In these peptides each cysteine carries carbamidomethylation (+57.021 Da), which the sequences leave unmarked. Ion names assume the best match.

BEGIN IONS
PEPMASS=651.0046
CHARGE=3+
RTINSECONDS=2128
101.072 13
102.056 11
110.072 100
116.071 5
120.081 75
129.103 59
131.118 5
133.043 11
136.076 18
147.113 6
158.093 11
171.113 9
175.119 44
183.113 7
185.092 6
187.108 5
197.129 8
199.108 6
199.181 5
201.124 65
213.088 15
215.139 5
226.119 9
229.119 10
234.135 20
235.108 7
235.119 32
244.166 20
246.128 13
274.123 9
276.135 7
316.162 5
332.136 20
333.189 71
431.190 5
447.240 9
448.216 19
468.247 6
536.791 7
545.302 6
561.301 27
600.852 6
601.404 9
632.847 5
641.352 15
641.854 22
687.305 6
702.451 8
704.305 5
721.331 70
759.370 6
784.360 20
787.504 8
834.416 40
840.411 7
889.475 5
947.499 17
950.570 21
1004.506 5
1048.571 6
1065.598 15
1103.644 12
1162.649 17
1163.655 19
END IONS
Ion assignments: y1 +R at 175.119, y3 +GT at 333.189, y4 +D at 448.216, y5 +L at 561.301, y6 +C at 721.331, y7 +L at 834.416, y8 +L at 947.499, b2 +N[+0.9840]L at 229.119, b8 at 1004.506, y1-17 at 158.093, y3-17 at 316.162, y4-17 at 431.190, y6-17 at 704.305, a2 at 201.124, int(LC-28) at 246.128, int(LC) at 274.123, int(FQ) at 276.135, Imm-Q at 101.072, Imm-E at 102.056, Imm-F at 120.081, Imm-C(cam) at 133.043
Suggested sequence: N[+0.9840]LKKEDFQLLCLDGTR, 0.95
Formula: C84H139N23O28S
Share of listed intensity explained: 47%
Bonds covered: 8 of 15
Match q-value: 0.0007
Species: Equus caballus
Precursor neutral mass: 1949.992 Da

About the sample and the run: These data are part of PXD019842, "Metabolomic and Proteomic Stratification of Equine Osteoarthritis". The material is from Equus caballus. The sample was digested using trypsin. Measured on Q Exactive.